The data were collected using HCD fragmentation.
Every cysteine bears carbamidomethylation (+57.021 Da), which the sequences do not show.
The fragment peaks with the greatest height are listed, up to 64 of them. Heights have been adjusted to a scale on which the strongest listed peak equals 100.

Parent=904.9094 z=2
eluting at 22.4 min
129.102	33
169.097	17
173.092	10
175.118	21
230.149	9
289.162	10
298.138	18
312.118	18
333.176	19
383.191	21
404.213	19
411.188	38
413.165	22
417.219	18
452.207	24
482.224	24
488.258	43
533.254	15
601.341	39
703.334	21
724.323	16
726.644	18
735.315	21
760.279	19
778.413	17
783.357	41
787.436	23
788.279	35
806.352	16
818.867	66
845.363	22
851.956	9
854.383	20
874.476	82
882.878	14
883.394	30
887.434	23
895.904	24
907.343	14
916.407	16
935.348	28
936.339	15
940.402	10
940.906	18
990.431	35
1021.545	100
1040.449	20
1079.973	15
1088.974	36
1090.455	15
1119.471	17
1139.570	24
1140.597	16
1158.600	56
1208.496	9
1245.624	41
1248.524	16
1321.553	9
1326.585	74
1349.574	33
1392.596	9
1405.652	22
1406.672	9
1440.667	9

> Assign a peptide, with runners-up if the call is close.
TAACCSHFSSVLAQNR
ID confidence: secure, 99%

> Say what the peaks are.
* 173.092 = b2
* 175.118 = y1
* 289.162 = y2
* 417.219 = y3
* 488.258 = y4
* 601.341 = y5
* 703.334 = y12++
* 760.279 = a7
* 783.357 = y13++
* 787.436 = y7
* 788.279 = b7
* 818.867 = y14++
* 854.383 = y15++
* 874.476 = y8
* 895.904 = precursor-H2O++
* 935.348 = b8
* 1021.545 = y9
* 1140.597 = y10-H2O
* 1158.600 = y10
* 1208.496 = b11
* 1245.624 = y11
* 1321.553 = b12
* 1392.596 = b13
* 1405.652 = y12